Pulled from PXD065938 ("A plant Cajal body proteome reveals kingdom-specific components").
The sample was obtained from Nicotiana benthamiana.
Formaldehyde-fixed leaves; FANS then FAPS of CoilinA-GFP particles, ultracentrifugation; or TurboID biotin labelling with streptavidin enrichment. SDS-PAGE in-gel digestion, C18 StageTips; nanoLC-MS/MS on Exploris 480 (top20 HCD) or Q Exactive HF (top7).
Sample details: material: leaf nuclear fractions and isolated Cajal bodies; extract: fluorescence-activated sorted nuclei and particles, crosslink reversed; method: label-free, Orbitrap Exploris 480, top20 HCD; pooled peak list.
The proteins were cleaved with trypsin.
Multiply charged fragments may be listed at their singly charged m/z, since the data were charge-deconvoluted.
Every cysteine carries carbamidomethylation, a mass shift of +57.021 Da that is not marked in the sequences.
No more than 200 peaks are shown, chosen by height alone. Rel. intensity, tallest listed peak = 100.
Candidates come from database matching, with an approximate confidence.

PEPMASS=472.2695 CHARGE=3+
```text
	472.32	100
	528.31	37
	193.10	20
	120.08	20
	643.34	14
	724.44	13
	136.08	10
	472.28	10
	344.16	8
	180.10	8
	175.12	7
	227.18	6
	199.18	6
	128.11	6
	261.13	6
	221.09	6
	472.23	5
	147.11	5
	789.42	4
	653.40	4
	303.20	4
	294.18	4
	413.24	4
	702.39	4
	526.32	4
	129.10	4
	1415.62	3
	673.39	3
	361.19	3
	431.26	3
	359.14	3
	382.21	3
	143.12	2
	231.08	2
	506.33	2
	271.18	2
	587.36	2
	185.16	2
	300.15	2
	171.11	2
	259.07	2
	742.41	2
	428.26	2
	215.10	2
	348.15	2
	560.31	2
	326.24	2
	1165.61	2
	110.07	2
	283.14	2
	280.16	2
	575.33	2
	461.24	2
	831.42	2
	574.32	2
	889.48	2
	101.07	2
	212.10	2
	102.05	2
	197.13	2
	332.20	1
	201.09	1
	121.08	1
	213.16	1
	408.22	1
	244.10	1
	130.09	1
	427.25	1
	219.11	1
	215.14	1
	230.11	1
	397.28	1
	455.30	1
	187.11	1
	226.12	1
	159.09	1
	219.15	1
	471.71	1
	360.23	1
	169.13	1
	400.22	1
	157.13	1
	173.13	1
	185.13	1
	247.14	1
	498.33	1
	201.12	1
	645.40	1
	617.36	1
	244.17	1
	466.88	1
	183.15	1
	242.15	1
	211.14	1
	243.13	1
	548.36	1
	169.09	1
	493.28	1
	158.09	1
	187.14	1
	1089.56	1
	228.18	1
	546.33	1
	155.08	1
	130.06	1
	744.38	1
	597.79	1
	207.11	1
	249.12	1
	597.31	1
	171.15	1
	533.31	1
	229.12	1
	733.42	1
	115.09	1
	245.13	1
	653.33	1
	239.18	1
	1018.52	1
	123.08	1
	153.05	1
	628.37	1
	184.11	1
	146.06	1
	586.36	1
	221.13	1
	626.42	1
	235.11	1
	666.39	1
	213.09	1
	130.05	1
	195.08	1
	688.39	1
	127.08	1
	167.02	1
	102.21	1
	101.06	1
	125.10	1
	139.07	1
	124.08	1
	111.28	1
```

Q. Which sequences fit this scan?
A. LLVAEFVDPQGVK
Confidence: 0.99

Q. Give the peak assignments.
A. 101.07 imm(Q); 102.05 imm(E); 120.08 imm(F); 121.08 imm(F) isotope; 129.10 y1-H2O; 130.09 y1-NH3; 147.11 y1; 199.18 a2; 227.18 b2; 228.18 b2 isotope; 283.14 internal PQG; 300.15 internal VAE; 303.20 y3; 326.24 b3; 348.15 internal AEF; 382.21 internal PQGV; 397.28 b4; 413.24 internal LVAE; 431.26 y4; 498.33 a5; 526.32 b5; 528.31 y5; 643.34 y6; 645.40 a6; 673.39 b6; 742.41 y7; 889.48 y8; 1018.52 y9; 1089.56 y10

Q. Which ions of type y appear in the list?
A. y1, y3, y4, y5, y6, y7, y8, y9 and y10.

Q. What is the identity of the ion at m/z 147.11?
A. The m/z 147.11 peak is y1, meaning the last residue (K), charge 1+.

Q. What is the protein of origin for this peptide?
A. Uncharacterized protein LOC104239460 isoform X1 (LOC104239460, A0A1U7XZI6, Nicotiana sylvestris), residues 697 to 709 (not unique: other genes encoding it, 5).

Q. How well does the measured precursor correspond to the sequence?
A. The calculated m/z equals 472.2695; accordingly, the error equals -0.1 ppm.